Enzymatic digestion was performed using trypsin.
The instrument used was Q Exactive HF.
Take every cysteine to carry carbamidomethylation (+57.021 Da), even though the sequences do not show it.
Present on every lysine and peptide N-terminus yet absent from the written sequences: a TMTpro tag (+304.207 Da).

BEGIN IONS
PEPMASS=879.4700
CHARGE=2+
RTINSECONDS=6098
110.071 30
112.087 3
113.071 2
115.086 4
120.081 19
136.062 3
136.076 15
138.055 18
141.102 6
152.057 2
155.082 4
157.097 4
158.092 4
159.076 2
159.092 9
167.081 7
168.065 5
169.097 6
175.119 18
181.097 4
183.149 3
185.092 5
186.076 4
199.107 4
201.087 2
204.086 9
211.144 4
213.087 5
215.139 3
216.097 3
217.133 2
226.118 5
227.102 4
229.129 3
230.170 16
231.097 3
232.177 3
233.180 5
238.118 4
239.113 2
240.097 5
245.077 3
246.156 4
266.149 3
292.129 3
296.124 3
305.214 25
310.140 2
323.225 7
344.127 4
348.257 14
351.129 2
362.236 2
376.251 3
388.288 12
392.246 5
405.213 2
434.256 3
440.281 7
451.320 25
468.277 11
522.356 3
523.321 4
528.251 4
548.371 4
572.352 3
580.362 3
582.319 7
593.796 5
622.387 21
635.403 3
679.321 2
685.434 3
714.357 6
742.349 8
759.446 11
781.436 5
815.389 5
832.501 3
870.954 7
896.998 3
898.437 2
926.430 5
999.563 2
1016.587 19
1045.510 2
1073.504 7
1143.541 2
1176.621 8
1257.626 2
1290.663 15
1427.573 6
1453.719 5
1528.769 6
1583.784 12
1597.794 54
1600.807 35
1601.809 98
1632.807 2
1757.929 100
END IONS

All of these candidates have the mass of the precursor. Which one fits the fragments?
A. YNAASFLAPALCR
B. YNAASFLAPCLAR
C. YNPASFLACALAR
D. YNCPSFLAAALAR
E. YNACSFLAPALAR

Answer: D, YNCPSFLAAALAR. Matching b and y ions: 5 for A, 6 for B, 6 for C, 14 for D and 6 for E.

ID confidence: 0.99
Explained peaks:
y1: 175.119
y2: 246.156
y6: 572.352
y7: 685.434
y8: 832.501
y10: 1016.587
y11: 1176.621
y12: 1290.663
b1: 468.277
b2: 582.319
b3: 742.349
b5: 926.430
b6: 1073.504
b8: 1257.626
y1-NH3: 158.092
y2-NH3: 229.129
y10-NH3: 999.563
a1: 440.281
a3: 714.357
a5: 898.437
a6: 1045.510
prec-NH3++: 870.954
prec: 1757.929
imm. R-NH3: 112.087
imm. F: 120.081
imm. Y: 136.076
whole tag: 305.214